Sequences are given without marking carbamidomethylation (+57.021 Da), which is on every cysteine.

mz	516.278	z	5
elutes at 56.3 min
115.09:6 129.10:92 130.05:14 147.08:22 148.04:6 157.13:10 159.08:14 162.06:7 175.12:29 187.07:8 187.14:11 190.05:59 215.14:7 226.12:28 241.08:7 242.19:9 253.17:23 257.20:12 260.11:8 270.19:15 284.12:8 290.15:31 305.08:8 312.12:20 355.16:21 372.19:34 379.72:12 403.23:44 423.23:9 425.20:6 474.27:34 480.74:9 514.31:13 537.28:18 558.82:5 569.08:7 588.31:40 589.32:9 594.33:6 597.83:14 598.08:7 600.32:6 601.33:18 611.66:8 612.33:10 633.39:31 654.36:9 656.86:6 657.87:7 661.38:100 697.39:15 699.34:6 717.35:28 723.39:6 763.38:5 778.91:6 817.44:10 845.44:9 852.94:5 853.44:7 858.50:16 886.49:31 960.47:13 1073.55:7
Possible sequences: {"[+42.0106]-M[+15.9949]DAIKKKMQMLKLDKENALDR": "50%", "[+42.0106]-M[+15.9949]DAIKKKMQMLKLDKENAIDR": "50%"}
Precursor neutral mass: 2576.354 Da
Ion assignments (best match):
162.06: a1
175.12: y1
190.05: b1
241.08: b2-CH4SO
290.15: y2
305.08: b2
312.12: b3-CH4SO
372.19: int. KEN
403.23: y3
423.23: y7 2+
425.20: b4-CH4SO
474.27: y4
480.74: y8 2+
537.28: y9 2+
588.31: y5
601.33: y10 2+
611.66: y15 3+
654.36: y16 3+
657.87: y11 2+
699.34: y6-H2O
717.35: y6
723.39: y12 2+
778.91: y13-NH3 2+
845.44: y7
852.94: y14 2+
853.44: y14 2+ isotope
960.47: y8
1073.55: y9

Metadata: The sample analysed here came from Homo sapiens. Sample conditions: clinical group: histologically normal; time: adult; material: gallbladder; extract: basic reversed-phase peptide fractionation; method: basic reversed-phase fractionation, LTQ Orbitrap Elite; fraction: 08. The proteins underwent trypsin digestion. Peptide fragmentation: HCD.